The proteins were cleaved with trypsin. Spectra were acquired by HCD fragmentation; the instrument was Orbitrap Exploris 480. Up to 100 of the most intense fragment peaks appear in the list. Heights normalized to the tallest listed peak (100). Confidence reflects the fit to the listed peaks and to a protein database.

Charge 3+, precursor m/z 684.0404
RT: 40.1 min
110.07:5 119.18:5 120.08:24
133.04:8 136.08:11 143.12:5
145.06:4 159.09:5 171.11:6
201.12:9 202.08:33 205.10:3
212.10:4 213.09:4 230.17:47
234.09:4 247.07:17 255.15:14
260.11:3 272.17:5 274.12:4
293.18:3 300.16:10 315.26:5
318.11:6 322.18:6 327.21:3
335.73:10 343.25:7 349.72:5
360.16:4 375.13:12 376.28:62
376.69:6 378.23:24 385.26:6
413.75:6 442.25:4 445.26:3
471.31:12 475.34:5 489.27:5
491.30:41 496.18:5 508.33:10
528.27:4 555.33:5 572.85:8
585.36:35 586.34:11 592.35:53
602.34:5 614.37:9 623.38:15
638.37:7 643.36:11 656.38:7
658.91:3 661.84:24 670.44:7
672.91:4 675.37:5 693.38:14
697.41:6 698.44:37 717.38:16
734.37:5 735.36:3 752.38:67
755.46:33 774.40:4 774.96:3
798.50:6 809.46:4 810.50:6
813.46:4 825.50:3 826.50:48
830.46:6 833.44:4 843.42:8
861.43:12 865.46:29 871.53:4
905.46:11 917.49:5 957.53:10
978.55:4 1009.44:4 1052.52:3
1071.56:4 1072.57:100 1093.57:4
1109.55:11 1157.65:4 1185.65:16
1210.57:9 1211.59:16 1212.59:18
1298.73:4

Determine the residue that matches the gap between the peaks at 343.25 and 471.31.
Between the peaks lies a gap of 128.06, matching glutamine (Q), for which the residue mass is 128.06.

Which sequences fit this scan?
(+229.16)-IQNIGAMDILC(+57.02)TDK(+229.16) [99%]

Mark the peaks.
1072.57 [b(8)], 752.38 [y(4)], 376.28 [y(1)], 592.35 [y(3)], 826.50 [b(6)], 230.17 [cleaved tag], 491.30 [y(2)], 698.44 [b(4)], 585.36 [b(3)], 755.46 [b(5)], 865.46 [y(5)], 247.07 [internal MD], 1185.65 [b(9)], 471.31 [b(2)], 375.13 [internal GAMD], 957.53 [b(7)], 133.04 [Imm-C(cam)], 343.25 [b(1)], 670.44 [a(4)], 798.50 [a(6)], 318.11 [internal AMD], 171.11 [internal IG], 376.69 [y(4)^2], 734.37 [y(4)-18], 315.26 [a(1)], 143.12 [internal IG-28], 978.55 [y(6)], 1093.57 [y(7)], 1298.73 [b(10)], 360.16 [internal MDI], 1157.65 [a(9)], 274.12 [internal LC(+57.02)], 735.36 [y(4)-17], 260.11 [internal GAM]

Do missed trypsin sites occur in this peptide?
No site was missed.

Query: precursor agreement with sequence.
Theoretical m/z 684.0408; mass error -0.5 ppm.

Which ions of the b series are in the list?
b1, b2, b3, b4, b5, b6, b7, b8, b9 and b10.